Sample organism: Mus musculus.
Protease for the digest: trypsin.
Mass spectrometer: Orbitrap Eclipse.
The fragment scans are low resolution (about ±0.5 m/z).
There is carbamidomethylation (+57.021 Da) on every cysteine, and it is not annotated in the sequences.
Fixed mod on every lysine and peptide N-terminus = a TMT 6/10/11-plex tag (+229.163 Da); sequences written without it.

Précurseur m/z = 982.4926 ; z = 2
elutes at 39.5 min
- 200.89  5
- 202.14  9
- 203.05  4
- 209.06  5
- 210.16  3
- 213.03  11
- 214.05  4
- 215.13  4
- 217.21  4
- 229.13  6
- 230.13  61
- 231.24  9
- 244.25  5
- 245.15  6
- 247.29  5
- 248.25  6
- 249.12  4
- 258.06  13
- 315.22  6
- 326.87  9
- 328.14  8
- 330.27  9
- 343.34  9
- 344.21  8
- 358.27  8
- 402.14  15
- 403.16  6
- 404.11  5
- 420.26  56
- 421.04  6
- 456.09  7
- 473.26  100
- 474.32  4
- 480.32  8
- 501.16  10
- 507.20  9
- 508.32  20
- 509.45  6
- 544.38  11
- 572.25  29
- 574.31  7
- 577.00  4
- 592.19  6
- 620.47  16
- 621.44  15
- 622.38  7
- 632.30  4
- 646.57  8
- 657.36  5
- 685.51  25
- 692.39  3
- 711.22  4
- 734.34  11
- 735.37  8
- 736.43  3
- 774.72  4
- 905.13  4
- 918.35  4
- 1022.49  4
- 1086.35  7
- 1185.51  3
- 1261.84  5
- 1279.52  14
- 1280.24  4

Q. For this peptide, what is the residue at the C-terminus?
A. Arginine, i.e. R.

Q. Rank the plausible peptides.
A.
1) QDVLPCSGVMLDGTSR, 0.99

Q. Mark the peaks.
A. y2-H2O at 244.25; y2-NH3 at 245.15; a1 at 330.27; b1 at 358.27; y4-H2O at 402.14; y4 at 420.26; b2 at 473.26; b2 isotope at 474.32; a3 at 544.38; b3 at 572.25; a4 at 657.36; b4 at 685.51; y10 at 1022.49; b9 at 1185.51; y12 at 1279.52

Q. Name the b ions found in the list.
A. b1, b2, b3, b4 and b9.

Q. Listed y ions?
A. y4, y10 and y12.